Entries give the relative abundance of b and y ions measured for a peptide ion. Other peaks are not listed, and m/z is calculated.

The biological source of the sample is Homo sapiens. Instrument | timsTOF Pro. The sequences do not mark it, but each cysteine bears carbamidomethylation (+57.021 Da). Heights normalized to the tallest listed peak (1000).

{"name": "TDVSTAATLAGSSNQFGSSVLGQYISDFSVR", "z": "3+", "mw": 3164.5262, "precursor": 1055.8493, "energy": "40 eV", "peak_list": {"361.219": [401, "y(3)"], "412.219": [661, "y(7)²⁺"], "508.288": [435, "y(4)"], "575.267": [610, "b(6)"], "623.315": [593, "y(5)"], "642.833": [554, "y(11)²⁺"], "646.304": [587, "b(7)"], "692.367": [497, "y(12)²⁺"], "710.347": [791, "y(6)"], "747.352": [774, "b(8)"], "823.431": [469, "y(7)"], "860.436": [356, "b(9)"], "881.444": [571, "y(16)²⁺"], "931.473": [825, "b(10)"], "986.494": [282, "y(8)"], "988.495": [418, "b(11)"], "1046.011": [712, "y(19)²⁺"], "1075.527": [390, "b(12)"], "1114.553": [51, "y(9)"], "1118.037": [514, "y(21)²⁺"], "1153.556": [520, "y(22)²⁺"], "1171.574": [441, "y(10)"], "1210.098": [215, "y(23)²⁺"], "1260.622": [1000, "y(24)²⁺"], "1276.602": [56, "b(14)"], "1284.658": [514, "y(11)"], "1296.141": [367, "y(25)²⁺"], "1404.660": [571, "b(15)"]}}

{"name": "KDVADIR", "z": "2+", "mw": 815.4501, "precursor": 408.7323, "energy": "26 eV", "peak_list": {"244.129": [518, "b(2)"], "288.203": [694, "y(2)"], "343.198": [523, "b(3)"], "414.235": [547, "b(4)"], "474.267": [635, "y(4)"], "529.262": [188, "b(5)"], "573.336": [1000, "y(5)"], "688.362": [600, "y(6)"]}}

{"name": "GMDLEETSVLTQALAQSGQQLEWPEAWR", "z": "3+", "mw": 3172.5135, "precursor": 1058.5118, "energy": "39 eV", "peak_list": {"361.198": [438, "y(2)"], "561.278": [737, "y(4)"], "658.331": [628, "y(5)"], "675.265": [613, "b(6)"], "776.313": [153, "b(7)"], "843.405": [1000, "y(14)²⁺"], "844.410": [431, "y(6)"], "962.414": [285, "b(9)"], "973.453": [693, "y(7)"], "1250.135": [438, "y(22)²⁺"], "1399.675": [314, "y(11)"], "1486.707": [496, "y(12)"]}}